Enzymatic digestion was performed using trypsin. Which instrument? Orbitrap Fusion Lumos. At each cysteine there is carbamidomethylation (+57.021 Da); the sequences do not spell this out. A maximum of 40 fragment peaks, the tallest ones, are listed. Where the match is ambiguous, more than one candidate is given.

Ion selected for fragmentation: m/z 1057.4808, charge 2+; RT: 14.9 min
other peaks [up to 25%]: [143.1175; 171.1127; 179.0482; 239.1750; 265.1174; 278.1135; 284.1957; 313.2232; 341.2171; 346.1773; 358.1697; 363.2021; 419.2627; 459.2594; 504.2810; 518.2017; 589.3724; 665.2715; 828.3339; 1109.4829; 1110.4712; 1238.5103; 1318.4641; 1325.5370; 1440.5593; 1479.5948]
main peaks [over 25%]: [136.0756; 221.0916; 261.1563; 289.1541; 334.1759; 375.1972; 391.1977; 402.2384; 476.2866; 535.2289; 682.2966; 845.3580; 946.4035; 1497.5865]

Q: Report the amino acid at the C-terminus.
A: Lysine, written K.

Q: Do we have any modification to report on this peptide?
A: No modification to report.

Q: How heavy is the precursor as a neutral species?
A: 2112.947 Da, found by subtracting 1.00728 from the m/z and multiplying the difference by 2.

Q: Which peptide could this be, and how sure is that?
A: YGLLGLGDSEYTYFCNGGK
Conf.: 99%
Other candidates: none found

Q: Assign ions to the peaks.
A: 261.1563 y3 | 375.1972 y4 | 535.2289 y5 | 682.2966 y6 | 845.3580 y7 | 946.4035 y8 | 1109.4829 y9 | 1238.5103 y10 | 1325.5370 y11 | 1440.5593 y12 | 1497.5865 y13 | 221.0916 b2 | 334.1759 b3 | 504.2810 b5 | 358.1697 y4-NH3 | 518.2017 y5-NH3 | 665.2715 y6-NH3 | 828.3339 y7-NH3 | 1479.5948 y13-H2O | 476.2866 a5 | 143.1175 GL-CO internal | 171.1127 GL internal | 265.1174 YT internal | 284.1957 GLL internal | 341.2171 GLLG internal | 136.0756 imm(Y)

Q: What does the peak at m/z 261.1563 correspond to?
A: Assignment for m/z 261.1563: y3, i.e. the last 3 residues (GGK), charge 1+.

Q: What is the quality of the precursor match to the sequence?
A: With a calculated m/z of 1057.4804, the error comes to +0.4 ppm.

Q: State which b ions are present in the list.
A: b2, b3 and b5.